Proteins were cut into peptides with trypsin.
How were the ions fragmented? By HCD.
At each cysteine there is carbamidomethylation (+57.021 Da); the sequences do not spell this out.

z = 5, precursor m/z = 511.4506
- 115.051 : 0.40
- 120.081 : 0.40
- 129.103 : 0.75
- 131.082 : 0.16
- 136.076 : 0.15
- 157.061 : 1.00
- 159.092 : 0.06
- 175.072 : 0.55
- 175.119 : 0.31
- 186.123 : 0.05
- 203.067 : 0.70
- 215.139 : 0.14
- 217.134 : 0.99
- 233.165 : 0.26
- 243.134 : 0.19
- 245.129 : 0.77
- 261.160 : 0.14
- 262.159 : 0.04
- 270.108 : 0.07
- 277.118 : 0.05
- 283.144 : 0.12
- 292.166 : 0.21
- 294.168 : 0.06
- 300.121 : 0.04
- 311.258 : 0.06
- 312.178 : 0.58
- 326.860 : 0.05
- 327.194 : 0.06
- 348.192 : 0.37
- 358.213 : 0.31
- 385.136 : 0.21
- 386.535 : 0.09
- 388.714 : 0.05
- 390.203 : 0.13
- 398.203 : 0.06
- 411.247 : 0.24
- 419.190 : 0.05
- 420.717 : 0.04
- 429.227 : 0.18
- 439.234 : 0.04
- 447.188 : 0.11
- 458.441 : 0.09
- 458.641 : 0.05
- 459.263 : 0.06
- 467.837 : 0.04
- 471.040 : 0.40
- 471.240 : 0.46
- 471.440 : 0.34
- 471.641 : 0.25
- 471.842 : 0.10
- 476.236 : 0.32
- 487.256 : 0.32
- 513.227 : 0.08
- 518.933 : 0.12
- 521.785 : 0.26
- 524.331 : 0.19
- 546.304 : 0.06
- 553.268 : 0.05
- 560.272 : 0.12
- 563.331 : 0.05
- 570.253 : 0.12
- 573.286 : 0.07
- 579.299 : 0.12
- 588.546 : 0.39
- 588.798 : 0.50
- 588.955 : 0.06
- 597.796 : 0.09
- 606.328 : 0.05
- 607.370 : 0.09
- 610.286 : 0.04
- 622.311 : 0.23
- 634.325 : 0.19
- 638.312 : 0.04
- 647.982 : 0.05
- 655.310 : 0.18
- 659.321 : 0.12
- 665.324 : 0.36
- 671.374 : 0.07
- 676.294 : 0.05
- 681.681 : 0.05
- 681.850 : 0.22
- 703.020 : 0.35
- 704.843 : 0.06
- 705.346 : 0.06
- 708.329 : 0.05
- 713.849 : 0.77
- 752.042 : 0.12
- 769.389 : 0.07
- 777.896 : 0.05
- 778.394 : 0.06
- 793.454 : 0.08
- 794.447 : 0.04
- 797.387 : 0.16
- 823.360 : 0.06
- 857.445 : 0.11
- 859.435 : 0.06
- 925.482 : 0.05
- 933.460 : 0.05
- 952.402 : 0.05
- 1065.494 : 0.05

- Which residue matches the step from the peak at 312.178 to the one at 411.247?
  The spacing comes out at 99.069. That corresponds to valine (V), residue mass 99.068.

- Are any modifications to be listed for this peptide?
  Yes, the following: oxidation on M17.

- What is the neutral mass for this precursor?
  2552.217 Da; that is (m/z − 1.00728) times 5.

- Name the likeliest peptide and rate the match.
  SDPFLEFYKPGDDGKWM[Oxidation]LVHR
Match confidence: 99%
Alternatives: none found

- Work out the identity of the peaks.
  713.849 [y12++]; 203.067 [b2]; 312.178 [y2]; 175.072 [a2]; 471.240 [y19^5 13C]; 120.081 [imm(F)]; 471.040 [y19^5]; 348.192 [y8+++]; 665.324 [y11++]; 703.020 [y17+++]; 471.440 [y19^5 13C2]; 476.236 [y12+++]; 487.256 [internal PFLE]; 175.119 [y1]; 358.213 [internal PFL]; 521.785 [y8++]; 471.641 [y19^5 13C3]; 411.247 [y3]; 622.311 [y15+++]; 681.850 [y12-CH4SO++]; 385.136 [internal PGDD]; 634.325 [internal PFLEF]; 524.331 [y4]; 429.227 [y6++]; 797.387 [internal PFLEFY]; 136.076 [imm(Y)]; 390.203 [internal FLE]; 560.272 [b5]; 570.253 [internal PGDDGK]; 518.933 [y13+++]; 579.299 [y9++]; 752.042 [y18+++]; 857.445 [y6]; 447.188 [b4]; 386.535 [y9+++]; 607.370 [y5-CH4SO]; 270.108 [internal PGD]; 769.389 [y13-NH3++]; 573.286 [y14+++]; 705.346 [y12-H2O++ 13C]; 294.168 [y2-H2O]; 398.203 [internal KPGD]; 859.435 [y14++]; 778.394 [y13++ 13C]; 159.092 [imm(W)]; 704.843 [y12-H2O++]; 777.896 [y13++]; 419.190 [a4]; 553.268 [internal LEFY]; 439.234 [internal FYK]; 420.717 [y6-NH3++]; 300.121 [b3]